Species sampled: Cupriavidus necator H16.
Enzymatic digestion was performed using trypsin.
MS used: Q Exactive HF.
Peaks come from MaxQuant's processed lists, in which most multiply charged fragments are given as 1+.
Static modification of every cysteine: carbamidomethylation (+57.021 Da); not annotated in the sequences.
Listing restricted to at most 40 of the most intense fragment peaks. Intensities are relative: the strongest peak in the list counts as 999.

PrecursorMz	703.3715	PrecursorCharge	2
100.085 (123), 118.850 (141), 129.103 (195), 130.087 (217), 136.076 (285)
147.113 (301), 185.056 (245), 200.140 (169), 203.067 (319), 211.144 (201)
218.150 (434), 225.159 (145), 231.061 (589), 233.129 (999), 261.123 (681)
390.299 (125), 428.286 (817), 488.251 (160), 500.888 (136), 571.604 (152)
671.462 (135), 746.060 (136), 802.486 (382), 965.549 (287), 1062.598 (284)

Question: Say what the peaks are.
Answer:
147.113 → y1 +K
218.150 → y2 +A
428.286 → y4 +PL
802.486 → y7 +LNF
965.549 → y8 +Y
1062.598 → y9 +P
231.061 → b2 +DD
129.103 → y1-H2O
130.087 → y1-NH3
200.140 → y2-H2O
203.067 → a2
211.144 → int IP
233.129 → int PY-CO
261.123 → int PY
488.251 → int PYLN
136.076 → imm. Y

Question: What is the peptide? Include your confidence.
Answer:
#1 DDIPYLNFPLAK | 99%

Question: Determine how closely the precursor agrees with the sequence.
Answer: That is an error of -0.3 ppm, since the calculated m/z is 703.3717.

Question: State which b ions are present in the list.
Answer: b2.

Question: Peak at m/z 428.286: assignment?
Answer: Ion: y4. m/z: 428.286. Corresponds to the last 4 residues (PLAK), charge 1+.

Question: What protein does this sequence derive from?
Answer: Cyclase family protein (H16_B0964, Q0K2L9), residues 74 to 85.